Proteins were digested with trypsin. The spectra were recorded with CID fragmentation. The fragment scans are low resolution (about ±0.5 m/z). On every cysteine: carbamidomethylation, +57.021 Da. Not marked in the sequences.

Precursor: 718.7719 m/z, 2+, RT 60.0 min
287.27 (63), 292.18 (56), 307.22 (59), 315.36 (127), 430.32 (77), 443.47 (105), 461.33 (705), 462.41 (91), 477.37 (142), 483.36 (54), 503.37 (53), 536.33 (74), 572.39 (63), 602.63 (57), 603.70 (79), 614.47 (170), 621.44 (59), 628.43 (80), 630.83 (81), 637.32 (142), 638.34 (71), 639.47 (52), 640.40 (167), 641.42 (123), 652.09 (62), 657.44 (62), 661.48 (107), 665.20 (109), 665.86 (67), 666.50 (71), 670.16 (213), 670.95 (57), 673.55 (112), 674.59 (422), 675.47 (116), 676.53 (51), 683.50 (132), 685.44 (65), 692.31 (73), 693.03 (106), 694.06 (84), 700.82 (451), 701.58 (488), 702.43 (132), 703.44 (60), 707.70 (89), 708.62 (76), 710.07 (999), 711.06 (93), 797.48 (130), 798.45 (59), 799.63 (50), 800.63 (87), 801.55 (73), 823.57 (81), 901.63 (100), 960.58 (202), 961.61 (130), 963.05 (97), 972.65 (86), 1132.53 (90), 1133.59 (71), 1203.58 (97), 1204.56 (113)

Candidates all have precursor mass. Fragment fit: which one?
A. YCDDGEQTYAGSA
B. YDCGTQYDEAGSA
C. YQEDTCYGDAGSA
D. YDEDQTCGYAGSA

Option C. Matched b and y ion counts: 2 for A, 2 for B, 11 for C and 3 for D.

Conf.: very strong, 99%
Peak annotations: 287.27 [y(4)-H2O], 292.18 [b(2)], 477.37 [y(6)], 536.33 [b(4)], 637.32 [b(5)], 638.34 [b(5) iso1], 640.40 [y(7)], 710.07 [parent-H2O(2+)], 797.48 [b(6)], 798.45 [b(6) iso1], 800.63 [y(8)], 901.63 [y(9)], 960.58 [b(7)], 961.61 [b(7) iso1], 1132.53 [b(9)], 1133.59 [b(9) iso1], 1203.58 [b(10)]